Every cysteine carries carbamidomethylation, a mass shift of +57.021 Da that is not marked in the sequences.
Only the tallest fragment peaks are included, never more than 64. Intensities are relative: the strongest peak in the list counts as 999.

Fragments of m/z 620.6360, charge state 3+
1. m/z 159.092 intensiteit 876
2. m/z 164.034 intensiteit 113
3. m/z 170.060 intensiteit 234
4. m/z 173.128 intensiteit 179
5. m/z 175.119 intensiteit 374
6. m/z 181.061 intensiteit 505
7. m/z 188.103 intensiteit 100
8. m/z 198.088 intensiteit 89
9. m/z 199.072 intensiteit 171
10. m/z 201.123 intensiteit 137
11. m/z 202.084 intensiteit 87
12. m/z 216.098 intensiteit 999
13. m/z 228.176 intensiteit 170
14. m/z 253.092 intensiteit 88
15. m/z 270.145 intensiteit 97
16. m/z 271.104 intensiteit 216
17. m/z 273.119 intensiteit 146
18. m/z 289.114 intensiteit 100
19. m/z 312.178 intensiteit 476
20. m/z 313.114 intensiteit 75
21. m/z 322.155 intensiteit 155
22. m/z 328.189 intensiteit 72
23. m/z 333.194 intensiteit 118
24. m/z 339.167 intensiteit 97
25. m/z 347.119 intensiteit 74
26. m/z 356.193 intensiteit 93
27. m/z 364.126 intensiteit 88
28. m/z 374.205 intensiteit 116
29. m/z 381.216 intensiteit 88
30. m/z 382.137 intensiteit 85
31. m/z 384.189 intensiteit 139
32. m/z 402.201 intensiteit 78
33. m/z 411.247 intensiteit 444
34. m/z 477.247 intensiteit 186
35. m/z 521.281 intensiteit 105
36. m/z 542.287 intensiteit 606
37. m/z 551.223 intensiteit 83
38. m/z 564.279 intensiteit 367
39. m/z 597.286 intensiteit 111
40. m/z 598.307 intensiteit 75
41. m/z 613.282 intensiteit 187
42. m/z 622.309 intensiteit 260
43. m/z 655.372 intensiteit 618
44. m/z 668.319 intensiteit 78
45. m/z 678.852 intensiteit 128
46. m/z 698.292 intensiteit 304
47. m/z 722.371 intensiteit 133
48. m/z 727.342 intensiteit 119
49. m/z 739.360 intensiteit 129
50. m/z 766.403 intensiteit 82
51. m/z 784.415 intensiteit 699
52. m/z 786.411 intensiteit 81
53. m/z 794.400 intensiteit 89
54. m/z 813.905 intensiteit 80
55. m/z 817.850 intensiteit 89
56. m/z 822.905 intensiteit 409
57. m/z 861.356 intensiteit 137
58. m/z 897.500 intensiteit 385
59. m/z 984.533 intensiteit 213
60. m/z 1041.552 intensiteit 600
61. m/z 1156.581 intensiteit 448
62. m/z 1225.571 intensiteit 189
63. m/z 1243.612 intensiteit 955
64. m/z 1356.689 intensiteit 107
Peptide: SQGGSSLSDGSLELMVHR
Posterior probability: 99%
Mods: none
Monoisotopic mass: 1858.8843 Da
Explained intensity: 63%
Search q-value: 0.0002
Interpreted peaks: 216.098 is b2; 1243.612 is y11; 784.415 is y6; 655.372 is y5; 542.287 is y4; 1041.552 is y9; 312.178 is y2; 1156.581 is y10; 411.247 is y3; 822.905 is y16++; 897.500 is y7; 175.119 is y1; 622.309 is y11++; 984.533 is y8; 173.128 is internal SL-CO; 199.072 is b2-NH3; 273.119 is b3; 201.123 is internal SL; 722.371 is y13++; 678.852 is y12++; 1356.689 is y12; 521.281 is y9++; 188.103 is a2; 289.114 is internal GGSS; 198.088 is b2-H2O; 794.400 is y15++; 202.084 is internal GGS; 766.403 is y6-H2O; 813.905 is y16-H2O++; 313.114 is b4-NH3; 347.119 is internal SDGS; 328.189 is y5++

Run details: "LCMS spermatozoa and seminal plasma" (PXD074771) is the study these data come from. Organism: Equus caballus. Conditions of this sample: material: seminal plasma. Enzyme used for proteolysis: trypsin. Spectra from Q Exactive HF, fragmentation method HCD.